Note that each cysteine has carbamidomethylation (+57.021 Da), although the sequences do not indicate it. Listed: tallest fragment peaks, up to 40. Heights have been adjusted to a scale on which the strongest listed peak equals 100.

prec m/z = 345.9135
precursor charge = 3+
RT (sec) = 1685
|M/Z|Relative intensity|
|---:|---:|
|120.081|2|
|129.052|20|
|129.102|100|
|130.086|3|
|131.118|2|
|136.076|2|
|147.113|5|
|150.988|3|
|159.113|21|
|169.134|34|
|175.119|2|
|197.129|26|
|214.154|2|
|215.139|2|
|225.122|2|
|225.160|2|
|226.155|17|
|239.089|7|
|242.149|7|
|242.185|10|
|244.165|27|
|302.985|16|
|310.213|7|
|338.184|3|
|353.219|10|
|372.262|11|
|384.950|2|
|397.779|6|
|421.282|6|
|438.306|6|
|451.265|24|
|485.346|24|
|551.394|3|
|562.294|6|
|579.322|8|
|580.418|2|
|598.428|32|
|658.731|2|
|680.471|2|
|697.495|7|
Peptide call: LKPVILKPK
Estimated confidence: 99%
PTMs: none
Theoretical neutral mass: 1034.7216 Da
Cleavages seen: 7 of 8
Species: Homo sapiens
Neutral mass: 1034.719 Da
Interpreted peaks:
129.102  y1-H2O
130.086  y1-NH3
147.113  y1
225.160  b2-NH3
226.155  y2-H2O
242.185  b2
244.165  y2
310.213  internal PVI
372.262  y3
397.779  y7++
421.282  b4-NH3
438.306  b4
485.346  y4
551.394  b5
598.428  y5
680.471  y6-NH3
697.495  y6

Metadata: The sample was taken from Homo sapiens. Peptide fragmentation: HCD.